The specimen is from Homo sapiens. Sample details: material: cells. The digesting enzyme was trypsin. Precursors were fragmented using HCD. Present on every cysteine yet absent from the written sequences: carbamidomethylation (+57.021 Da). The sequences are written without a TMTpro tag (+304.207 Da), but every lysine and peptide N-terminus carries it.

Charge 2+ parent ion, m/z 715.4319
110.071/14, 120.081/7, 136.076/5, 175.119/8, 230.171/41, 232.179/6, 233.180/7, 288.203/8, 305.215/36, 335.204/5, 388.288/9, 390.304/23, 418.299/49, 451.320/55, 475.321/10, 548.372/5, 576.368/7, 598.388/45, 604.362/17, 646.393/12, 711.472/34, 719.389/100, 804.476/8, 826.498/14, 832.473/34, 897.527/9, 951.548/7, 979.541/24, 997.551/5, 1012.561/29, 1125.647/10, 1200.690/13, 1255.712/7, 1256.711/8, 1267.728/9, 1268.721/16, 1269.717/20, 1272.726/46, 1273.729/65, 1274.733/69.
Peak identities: 451.320 is y1, 598.388 is y2, 711.472 is y3, 826.498 is y4, 1012.561 is y6, 418.299 is b1, 475.321 is b2, 604.362 is b3, 719.389 is b4, 832.473 is b5, 979.541 is b6, 390.304 is a1, 576.368 is a3, 804.476 is a5, 951.548 is a6, 120.081 is F immonium, 305.215 is cleaved tag
Rank 1: LGEDIFK
Estimated probability: 99%
Other candidates: none in contention
Modified residues: only the fixed ones | Formula: C54[13C]14H110N10[15N]4O18 | Calculated monoisotopic mass: 1428.8474 Da | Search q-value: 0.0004 | Protein: Coiled-coil domain-containing protein 138 (CCDC138, Q96M89) | Protein positions: 452-458 | Order not shown by the fragments: none